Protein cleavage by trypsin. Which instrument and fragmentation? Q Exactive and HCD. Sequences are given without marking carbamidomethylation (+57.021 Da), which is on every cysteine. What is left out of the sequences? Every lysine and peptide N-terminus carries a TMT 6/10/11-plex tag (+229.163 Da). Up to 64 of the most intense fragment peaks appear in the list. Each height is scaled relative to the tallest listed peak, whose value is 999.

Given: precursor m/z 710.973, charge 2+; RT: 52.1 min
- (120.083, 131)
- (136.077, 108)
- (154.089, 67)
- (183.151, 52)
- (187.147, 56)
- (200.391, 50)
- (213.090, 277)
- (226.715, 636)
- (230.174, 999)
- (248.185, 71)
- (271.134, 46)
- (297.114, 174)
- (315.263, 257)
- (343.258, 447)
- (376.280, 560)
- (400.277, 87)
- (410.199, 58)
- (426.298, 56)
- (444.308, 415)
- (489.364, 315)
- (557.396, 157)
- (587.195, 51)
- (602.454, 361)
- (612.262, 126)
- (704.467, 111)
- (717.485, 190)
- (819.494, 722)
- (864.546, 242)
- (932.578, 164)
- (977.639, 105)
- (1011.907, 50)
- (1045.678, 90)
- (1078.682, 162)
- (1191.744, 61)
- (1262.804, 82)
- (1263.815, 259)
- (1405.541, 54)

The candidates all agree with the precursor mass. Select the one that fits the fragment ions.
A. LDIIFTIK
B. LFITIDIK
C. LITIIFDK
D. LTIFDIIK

The peptide is LTIFDIIK (D).

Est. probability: 0.99
Peak labels:
376.280,y1
489.364,y2
602.454,y3
717.485,y4
864.546,y5
977.639,y6
1078.682,y7
343.258,b1
444.308,b2
557.396,b3
704.467,b4
819.494,b5
932.578,b6
1045.678,b7
426.298,b2-H2O
315.263,a1
120.083,immonium F
230.174,intact tag